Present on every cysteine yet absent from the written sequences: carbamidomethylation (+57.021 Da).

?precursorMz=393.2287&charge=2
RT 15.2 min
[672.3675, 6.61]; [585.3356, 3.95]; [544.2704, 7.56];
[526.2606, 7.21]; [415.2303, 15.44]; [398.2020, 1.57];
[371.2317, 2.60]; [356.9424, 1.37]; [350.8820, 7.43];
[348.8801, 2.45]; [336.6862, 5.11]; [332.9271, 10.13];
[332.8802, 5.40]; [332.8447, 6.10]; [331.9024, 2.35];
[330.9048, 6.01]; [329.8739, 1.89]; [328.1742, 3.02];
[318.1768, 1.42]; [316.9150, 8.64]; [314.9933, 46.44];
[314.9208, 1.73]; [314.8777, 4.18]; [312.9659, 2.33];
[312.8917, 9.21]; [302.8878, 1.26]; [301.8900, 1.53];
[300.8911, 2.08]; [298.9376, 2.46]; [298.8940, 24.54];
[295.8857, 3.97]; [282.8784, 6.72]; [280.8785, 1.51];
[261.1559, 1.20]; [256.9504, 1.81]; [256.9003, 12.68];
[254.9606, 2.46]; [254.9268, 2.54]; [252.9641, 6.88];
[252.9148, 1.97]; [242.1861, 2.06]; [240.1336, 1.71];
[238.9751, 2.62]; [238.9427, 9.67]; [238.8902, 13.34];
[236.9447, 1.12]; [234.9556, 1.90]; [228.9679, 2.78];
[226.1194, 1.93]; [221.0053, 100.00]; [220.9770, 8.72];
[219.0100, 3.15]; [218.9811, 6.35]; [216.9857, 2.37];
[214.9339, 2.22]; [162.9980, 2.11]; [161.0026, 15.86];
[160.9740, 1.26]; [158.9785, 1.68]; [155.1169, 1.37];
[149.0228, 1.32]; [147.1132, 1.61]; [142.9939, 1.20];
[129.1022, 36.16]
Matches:
- IKEPGNK 90%
Chemical formula: C34H60N10O11 | Monoisotopic mass: 784.4443 Da | Error: -1.9 ppm | Explained intensity: 20% | Cleavages seen: 6 of 6 | Measured neutral mass: 784.443 Da | Residues the ladder does not order: none
Labelled peaks:
129.1022,y1-H2O+
415.2303,y4+
544.2704,y5+
526.2606,y5-H2O+
672.3675,y6+
336.6862,y6++
328.1742,y6-NH3++
371.2317,b3+
242.1861,b2+
147.1132,y1+
398.2020,y4-NH3+
318.1768,y3+
261.1559,y2+

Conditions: The sample: organism: Metallosphaera javensis; material: whole cells; treatment: none (host monoculture). Protein digestion was performed with trypsin. Instrument: Orbitrap Exploris 480 (fragmentation by HCD).